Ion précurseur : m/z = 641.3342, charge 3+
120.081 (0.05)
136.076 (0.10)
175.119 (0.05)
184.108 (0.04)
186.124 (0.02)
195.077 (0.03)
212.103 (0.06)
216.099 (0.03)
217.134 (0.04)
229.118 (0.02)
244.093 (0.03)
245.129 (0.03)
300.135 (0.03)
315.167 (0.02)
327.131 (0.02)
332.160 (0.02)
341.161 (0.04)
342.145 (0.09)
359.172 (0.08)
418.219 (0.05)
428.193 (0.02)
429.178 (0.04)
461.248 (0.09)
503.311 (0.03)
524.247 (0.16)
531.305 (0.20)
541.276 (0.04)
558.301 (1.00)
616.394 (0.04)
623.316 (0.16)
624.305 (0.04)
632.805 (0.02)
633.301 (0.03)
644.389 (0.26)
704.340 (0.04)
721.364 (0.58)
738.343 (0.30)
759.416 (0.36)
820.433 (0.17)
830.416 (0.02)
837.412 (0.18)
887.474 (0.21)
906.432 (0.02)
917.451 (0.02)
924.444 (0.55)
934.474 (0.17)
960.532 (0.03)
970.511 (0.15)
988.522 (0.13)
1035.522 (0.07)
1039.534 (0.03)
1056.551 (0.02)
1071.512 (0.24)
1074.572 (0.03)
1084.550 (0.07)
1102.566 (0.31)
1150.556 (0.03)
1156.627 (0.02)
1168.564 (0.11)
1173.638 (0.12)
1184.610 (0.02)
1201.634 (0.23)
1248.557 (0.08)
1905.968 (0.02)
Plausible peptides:
1. RNFILDQTNVYPSAQR: secure
PTMs: none | Chemical formula: C84H132N26O26 | Calculated mass: 1920.9806 Da | Precursor error: +0.1 ppm | Matched intensity: 65% | Bonds covered: 11 of 15 | Measured neutral mass: 1920.981 Da | Order not shown by the fragments: R1-F3, S13-Q15
Ions assigned:
y5	558.30
y6	721.36
b6	759.42
b9	1102.57
b5	644.39
b10	1201.63
b7	887.47
b4	531.31
y8	934.47
y7	820.43
b8-H2O	970.51
b8	988.52
a10	1173.64
immonium Y	136.08
y4	461.25
b9-H2O	1084.55
y9	1035.52
y1	175.12
immonium F	120.08
b3	418.22
y5-NH3	541.28
y6-NH3	704.34
a5	616.39
int(DQ)	244.09
int(TN)	216.10
a8	960.53
a4	503.31
a9	1074.57
int(LD)	229.12
y8-NH3	917.45
int(TNV)	315.17
b10-NH3	1184.61

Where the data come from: Species listed for the study: Spodoptera frugiperda and Trichoplusia ni. Protease used: trypsin. These are deconvoluted peaks, so an ion of higher charge, the precursor included, can appear at its 1+ m/z.